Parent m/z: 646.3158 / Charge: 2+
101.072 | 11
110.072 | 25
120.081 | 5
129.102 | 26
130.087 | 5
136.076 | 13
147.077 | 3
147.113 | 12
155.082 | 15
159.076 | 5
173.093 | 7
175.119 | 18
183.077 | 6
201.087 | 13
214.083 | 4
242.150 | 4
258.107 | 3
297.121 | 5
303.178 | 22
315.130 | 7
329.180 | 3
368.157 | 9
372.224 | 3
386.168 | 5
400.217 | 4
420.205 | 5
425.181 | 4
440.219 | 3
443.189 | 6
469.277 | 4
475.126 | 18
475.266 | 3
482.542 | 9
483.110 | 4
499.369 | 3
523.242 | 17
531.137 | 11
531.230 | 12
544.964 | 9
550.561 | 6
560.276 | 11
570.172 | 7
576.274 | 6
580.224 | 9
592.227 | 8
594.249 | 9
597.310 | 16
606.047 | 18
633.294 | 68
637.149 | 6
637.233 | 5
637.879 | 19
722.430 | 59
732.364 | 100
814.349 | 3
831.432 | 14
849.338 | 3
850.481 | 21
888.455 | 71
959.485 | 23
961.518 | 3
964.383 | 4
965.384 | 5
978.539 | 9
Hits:
1. SGSTAGVVGGTDAGR, 99%
Elemental formula: C50H86N18O22 | Calculated mass: 1290.6164 Da | Matched intensity: 44% | Protein: Sec16 Sec23-binding domain-containing protein (Tb03.28C22.610, Q57WC1) | Residues: 25-39
Fragment ions:
155.082  int TA-H2O
159.076  int GT
173.093  int TA
175.119  y_1
214.083  b_3-H2O
303.178  y_3
315.130  b_4-H2O
329.180  int TAGV
386.168  b_5-H2O
443.189  b_6-H2O
576.274  y_6
633.294  y_7
732.364  y_8
831.432  y_9
888.455  y_10
959.485  y_11

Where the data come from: Sample from Trypanosoma brucei. Conditions of this sample: material: cells; time: bloodstream form. enzyme=trypsin. Which instrument? Q Exactive. Multiply charged fragments may be listed at their singly charged m/z, since the data were charge-deconvoluted.